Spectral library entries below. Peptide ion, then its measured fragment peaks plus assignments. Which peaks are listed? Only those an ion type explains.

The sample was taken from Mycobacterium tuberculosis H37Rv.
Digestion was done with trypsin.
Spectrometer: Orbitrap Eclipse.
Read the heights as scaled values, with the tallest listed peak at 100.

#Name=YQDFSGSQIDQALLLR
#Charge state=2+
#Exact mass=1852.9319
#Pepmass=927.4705
idx                m/z (Th)           Relative intensity ion
1                  120.080            32                 imm. F
2                  136.075            100                imm. Y
3                  175.118            29                 y1
4                  235.107            10                 internal FS
5                  244.093            28                 internal QD
6                  263.103            4                  internal DF
7                  271.175            4                  y2-NH3
8                  275.103            19                 b2-NH3
9                  288.203            20                 y2
10                 292.129            57                 b2
11                 315.131            4                  internal DQA
12                 332.126            4                  internal DFS-H2O
13                 350.136            7                  internal DFS
14                 389.147            5                  b3-H2O
15                 390.131            16                 b3-NH3
16                 391.163            10                 internal QDF
17                 401.288            28                 y3
18                 407.157            68                 b3
19                 514.373            18                 y4
20                 526.232            10                 a4
21                 554.224            6                  b4
22                 585.410            20                 y5
23                 696.441            7                  y6-NH3
24                 713.469            50                 y6
25                 828.496            57                 y7
26                 836.932            5                  y15-H2O 2+
27                 941.581            42                 y8
28                 1051.631           4                  y9-H2O
29                 1052.613           7                  y9-NH3
30                 1069.639           30                 y9
31                 1139.647           4                  y10-NH3
32                 1156.673           31                 y10
33                 1213.694           81                 y11
34                 1282.713           9                  y12-H2O
35                 1300.727           87                 y12
36                 1447.798           22                 y13
37                 1562.829           24                 y14
38                 1563.828           28                 y14 isotope
Posterior probability: 0.99